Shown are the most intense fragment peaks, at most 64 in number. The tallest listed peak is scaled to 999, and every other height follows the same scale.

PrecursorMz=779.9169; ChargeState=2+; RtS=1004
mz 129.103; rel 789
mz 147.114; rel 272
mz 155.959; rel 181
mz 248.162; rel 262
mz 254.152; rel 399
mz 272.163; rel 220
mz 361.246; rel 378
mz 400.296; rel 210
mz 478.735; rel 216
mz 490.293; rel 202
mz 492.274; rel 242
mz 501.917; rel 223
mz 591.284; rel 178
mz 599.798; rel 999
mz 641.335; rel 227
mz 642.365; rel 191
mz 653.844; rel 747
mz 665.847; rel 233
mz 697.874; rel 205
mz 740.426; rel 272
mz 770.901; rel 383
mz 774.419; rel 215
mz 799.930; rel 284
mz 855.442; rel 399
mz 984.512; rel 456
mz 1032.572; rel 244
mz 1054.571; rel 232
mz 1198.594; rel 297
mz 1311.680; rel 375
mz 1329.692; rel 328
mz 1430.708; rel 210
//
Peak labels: 129.103 (y1-H2O+); 147.114 (y1+); 248.162 (y2+); 361.246 (y3+); 478.735 (b8++); 490.293 (y4+); 591.284 (b10-NH3++); 599.798 (b10++); 740.426 (y6+); 770.901 (p-H2O++); 1054.571 (y9+); 1198.594 (b10+); 1311.680 (b11+); 1329.692 (y11+)
Possible peptides:
- KTFQDQAHLEITK, 99%
Elemental formula: C69H111N19O22
Mass error: +2.7 ppm
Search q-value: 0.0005
Measured neutral mass: 1557.819 Da
Peptide ends: one end was not made by the enzyme
Order not shown by the fragments: K1-T2, F3-Q4, D5-A7

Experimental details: Sampled organism(s): Desulfofundulus sp. TPOSR. Conditions of this sample: strain: TPOSR (DSM 110707); genome: GCF_011393055.1; material: cells; treatment: lactate (20 mM) as electron donor; time: mid-exponential phase. Enzyme used for proteolysis: trypsin. Fragmentation: HCD; instrument: Orbitrap Exploris 480.